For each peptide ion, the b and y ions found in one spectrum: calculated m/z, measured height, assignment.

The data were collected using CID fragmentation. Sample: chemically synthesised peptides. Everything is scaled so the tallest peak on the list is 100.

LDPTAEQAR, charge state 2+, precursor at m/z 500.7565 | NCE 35
229.12 / 3 [b2]
386.70 / 100 [y7^2]
444.21 / 2 [y8^2]
574.29 / 2 [y5]
675.34 / 1 [y6]
772.39 / 9 [y7]

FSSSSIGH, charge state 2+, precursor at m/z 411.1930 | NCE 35
156.08 / 4 [y1]
207.11 / 33 [y4^2]
213.10 / 5 [y2]
235.11 / 46 [b2]
294.14 / 2 [y6^2]
322.14 / 1 [b3]
326.18 / 5 [y3]
496.20 / 3 [b5]
500.25 / 13 [y5]
587.28 / 100 [y6]
674.31 / 15 [y7]

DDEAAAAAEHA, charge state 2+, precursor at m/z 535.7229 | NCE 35
227.11 / 10 [y2]
231.06 / 2 [b2]
249.62 / 3 [y5^2]
285.14 / 3 [y6^2]
356.16 / 23 [y3]
360.10 / 3 [b3]
420.70 / 3 [y9^2]
427.19 / 83 [y4]
431.14 / 24 [b4]
478.21 / 12 [y10^2]
491.20 / 58 [b10^2]
498.23 / 100 [y5]
502.18 / 47 [b5]
569.27 / 80 [y6]
573.22 / 42 [b6]
640.30 / 61 [y7]
644.25 / 52 [b7]
711.34 / 2 [y8]
715.29 / 22 [b8]
840.38 / 2 [y9]
844.33 / 11 [b9]

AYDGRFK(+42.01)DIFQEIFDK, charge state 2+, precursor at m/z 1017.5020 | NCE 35
350.13 / 1 [b3]
409.21 / 20 [y3]
522.29 / 15 [y4]
563.26 / 4 [b5]
628.31 / 1 [b10^2]
651.33 / 9 [y5]
662.84 / 1 [y10^2]
692.34 / 3 [b11^2]
710.33 / 4 [b6]
756.86 / 20 [b12^2]
779.39 / 7 [y6]
813.40 / 4 [b13^2]
814.43 / 3 [y12^2]
842.94 / 100 [y13^2]
880.43 / 16 [b7]
886.94 / 5 [b14^2]
900.45 / 9 [y14^2]
926.46 / 20 [y7]
944.45 / 9 [b15^2]
981.98 / 2 [y15^2]
995.46 / 80 [b8]
1039.55 / 39 [y8]
1108.54 / 36 [b9]
1154.57 / 11 [y9]
1255.61 / 28 [b10]
1324.68 / 2 [y10]
1383.67 / 21 [b11]
1471.75 / 4 [y11]
1512.71 / 35 [b12]
1625.80 / 33 [b13]
1627.85 / 1 [y12]
1772.86 / 14 [b14]
1887.89 / 15 [b15]

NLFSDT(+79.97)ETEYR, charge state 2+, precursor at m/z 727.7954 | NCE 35
228.13 / 17 [b2]
338.18 / 24 [y2]
349.16 / 1 [y5^2]
375.20 / 39 [b3]
439.67 / 15 [y6^2]
462.23 / 8 [b4]
467.22 / 28 [y3]
497.18 / 12 [y7^2]
540.70 / 100 [y8^2]
568.27 / 35 [y4]
577.26 / 9 [b5]
614.23 / 96 [y9^2]
670.77 / 22 [y10^2]
697.32 / 18 [y5]
878.33 / 12 [y6]
887.32 / 4 [b7]
988.37 / 7 [b8]
993.36 / 15 [y7]
1080.39 / 100 [y8]
1117.41 / 5 [b9]
1227.46 / 73 [y9]
1280.47 / 2 [b10]

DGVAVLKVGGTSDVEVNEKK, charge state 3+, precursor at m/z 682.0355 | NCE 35
272.12 / 7 [b3]
275.21 / 4 [y2]
343.16 / 8 [b4]
373.71 / 1 [y6^2]
404.25 / 2 [y3]
420.25 / 1 [b9^2]
423.24 / 6 [y7^2]
442.23 / 5 [b5]
499.29 / 1 [b11^2]
518.29 / 11 [y4]
524.27 / 5 [y9^2]
555.31 / 5 [b6]
574.79 / 3 [y10^2]
600.32 / 5 [b13^2]
603.30 / 5 [y11^2]
617.36 / 11 [y5]
631.81 / 7 [y12^2]
649.85 / 19 [b14^2]
714.37 / 3 [b15^2]
745.40 / 19 [y14^2]
746.40 / 15 [y6]
763.91 / 2 [b16^2]
782.48 / 4 [b8]
801.94 / 46 [y15^2]
820.93 / 11 [b17^2]
839.50 / 3 [b9]
845.47 / 8 [y7]
851.47 / 38 [y16^2]
885.45 / 8 [b18^2]
886.99 / 100 [y17^2]
896.52 / 2 [b10]
936.53 / 2 [y18^2]
949.50 / 7 [b19^2]
960.50 / 4 [y8]
1047.53 / 3 [y9]
1199.63 / 4 [b13]
1262.62 / 3 [y12]
1361.69 / 2 [y13]

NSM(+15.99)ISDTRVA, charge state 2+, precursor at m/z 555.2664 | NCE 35
189.12 / 4 [y2]
202.08 / 3 [b2]
345.22 / 10 [y3]
349.12 / 28 [b3]
381.21 / 2 [y7^2]
446.27 / 27 [y4]
454.73 / 22 [y8^2]
461.21 / 34 [b8^2]
462.20 / 35 [b4]
498.24 / 14 [y9^2]
510.74 / 100 [b9^2]
549.23 / 5 [b5]
561.30 / 7 [y5]
648.33 / 70 [y6]
664.26 / 13 [b6]
761.42 / 39 [y7]
765.31 / 5 [b7]
908.45 / 10 [y8]
921.41 / 19 [b8]

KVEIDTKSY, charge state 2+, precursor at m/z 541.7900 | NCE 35
182.08 / 12 [y1]
228.17 / 7 [b2]
269.11 / 34 [y2]
357.21 / 9 [b3]
397.21 / 7 [y3]
407.74 / 4 [b7^2]
428.21 / 11 [y7^2]
451.25 / 38 [b8^2]
470.30 / 14 [b4]
477.74 / 1 [y8^2]
498.26 / 64 [y4]
585.32 / 65 [b5]
613.28 / 18 [y5]
686.37 / 19 [b6]
726.37 / 22 [y6]
814.47 / 100 [b7]
855.41 / 59 [y7]
901.50 / 5 [b8]
954.48 / 48 [y8]

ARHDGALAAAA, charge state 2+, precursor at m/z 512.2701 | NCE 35
161.09 / 1 [y2]
232.13 / 2 [y3]
303.17 / 1 [y4]
361.19 / 4 [b7^2]
396.71 / 26 [b8^2]
416.25 / 2 [y5]
432.23 / 100 [b9^2]
467.75 / 73 [b10^2]
476.75 / 2 [y10^2]
480.23 / 10 [b4]
608.29 / 2 [b6]
721.37 / 6 [b7]
792.41 / 8 [b8]
863.45 / 5 [b9]

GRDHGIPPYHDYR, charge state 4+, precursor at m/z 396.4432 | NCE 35
175.12 / 1 [y1]
233.61 / 11 [b4^2]
262.12 / 22 [b5^2]
295.64 / 19 [y4^2]
316.48 / 26 [y7^3]
318.66 / 46 [b6^2]
329.16 / 3 [b3]
338.18 / 54 [y2]
367.19 / 12 [b7^2]
377.17 / 7 [y5^2]
415.72 / 22 [b8^2]
418.87 / 6 [y10^3]
425.70 / 11 [y6^2]
453.21 / 13 [y3]
466.22 / 6 [b4]
474.22 / 100 [y7^2]
497.25 / 7 [b9^2]
523.24 / 19 [b5]
530.76 / 2 [y8^2]
559.27 / 5 [y9^2]
590.27 / 6 [y4]
636.32 / 12 [b6]
753.33 / 1 [y5]
850.38 / 3 [y6]

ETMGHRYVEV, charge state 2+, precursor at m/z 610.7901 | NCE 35
231.10 / 2 [b2]
247.13 / 5 [y2]
346.20 / 3 [y3]
356.66 / 1 [b6^2]
401.71 / 7 [y6^2]
419.16 / 1 [b4]
430.22 / 9 [y7^2]
438.20 / 12 [b7^2]
487.73 / 35 [b8^2]
495.74 / 21 [y8^2]
509.26 / 3 [y4]
546.27 / 19 [y9^2]
552.25 / 100 [b9^2]
556.22 / 8 [b5]
665.36 / 20 [y5]
712.32 / 7 [b6]
802.42 / 11 [y6]
859.44 / 21 [y7]
875.38 / 7 [b7]
974.45 / 20 [b8]
990.48 / 8 [y8]
1103.49 / 2 [b9]

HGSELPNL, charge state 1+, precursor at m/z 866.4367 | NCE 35
282.12 / 1 [b3]
343.20 / 17 [y3]
411.16 / 13 [b4]
456.28 / 4 [y4]
524.25 / 100 [b5]
621.30 / 3 [b6]
672.36 / 2 [y6]
729.38 / 3 [y7]
735.34 / 16 [b7]

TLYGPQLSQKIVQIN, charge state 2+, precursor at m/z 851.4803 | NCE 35
374.20 / 4 [y3]
378.20 / 2 [b3]
473.27 / 1 [y4]
558.81 / 3 [b10^2]
615.35 / 4 [b11^2]
660.34 / 2 [b6]
662.88 / 2 [y12^2]
664.88 / 6 [b12^2]
714.45 / 4 [y6]
728.91 / 55 [b13^2]
744.41 / 4 [y13^2]
773.42 / 8 [b7]
785.45 / 100 [b14^2]
842.51 / 3 [y7]
929.54 / 4 [y8]
988.51 / 3 [b9]
1116.60 / 3 [b10]
1229.69 / 13 [b11]
1267.74 / 1 [y11]
1324.76 / 2 [y12]
1328.76 / 27 [b12]
1456.82 / 2 [b13]